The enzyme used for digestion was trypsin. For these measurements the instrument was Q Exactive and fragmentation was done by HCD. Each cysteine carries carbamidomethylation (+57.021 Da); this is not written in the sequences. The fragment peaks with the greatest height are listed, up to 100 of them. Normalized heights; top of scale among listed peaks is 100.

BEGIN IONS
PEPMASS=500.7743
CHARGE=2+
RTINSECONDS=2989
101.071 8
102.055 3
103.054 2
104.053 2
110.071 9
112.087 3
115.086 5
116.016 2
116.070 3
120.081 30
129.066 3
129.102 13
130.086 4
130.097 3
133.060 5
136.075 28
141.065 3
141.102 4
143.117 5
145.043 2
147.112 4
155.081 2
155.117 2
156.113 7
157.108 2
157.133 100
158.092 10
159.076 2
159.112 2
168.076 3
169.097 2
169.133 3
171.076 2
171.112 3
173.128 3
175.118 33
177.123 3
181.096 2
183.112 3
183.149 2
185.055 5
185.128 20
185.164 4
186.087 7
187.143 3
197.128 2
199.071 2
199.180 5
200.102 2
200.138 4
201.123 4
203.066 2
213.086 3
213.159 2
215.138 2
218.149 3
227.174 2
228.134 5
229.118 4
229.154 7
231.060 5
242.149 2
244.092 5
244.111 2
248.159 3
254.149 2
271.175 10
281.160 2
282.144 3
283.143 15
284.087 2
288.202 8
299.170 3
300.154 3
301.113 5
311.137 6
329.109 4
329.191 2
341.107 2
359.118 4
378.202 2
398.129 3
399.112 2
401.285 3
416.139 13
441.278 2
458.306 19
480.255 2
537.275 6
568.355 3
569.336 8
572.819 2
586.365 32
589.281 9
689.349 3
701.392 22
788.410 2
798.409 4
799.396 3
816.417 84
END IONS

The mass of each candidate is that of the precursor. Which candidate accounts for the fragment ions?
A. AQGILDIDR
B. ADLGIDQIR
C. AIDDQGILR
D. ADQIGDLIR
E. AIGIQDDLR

C
Matched b and y ions stand at 2 for A, 4 for B, 9 for C, 3 for D and 5 for E.

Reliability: almost certain
Assignments:
101.071: imm. Q
112.087: imm. R-NH3
143.117: int(GI-CO)
157.108: y1-H2O+
157.133: a2+
158.092: y1-NH3+
171.112: int(GI)
175.118: y1+
185.128: b2+
186.087: int(QG)
199.180: int(IL-CO)
201.123: int(ID-CO)
203.066: int(DD-CO)
227.174: int(IL)
229.118: int(ID)
231.060: int(DD)
244.092: int(DQ)
271.175: y2-NH3+
282.144: b3-H2O+
288.202: y2+
299.170: int(QGI)
300.154: b3+
301.113: int(DQG)
359.118: int(DDQ)
401.285: y3+
416.139: int(DDQG)
441.278: y4-NH3+
458.306: y4+
569.336: y5-NH3+
586.365: y5+
701.392: y6+
798.409: y7-H2O+
799.396: y7-NH3+
816.417: y7+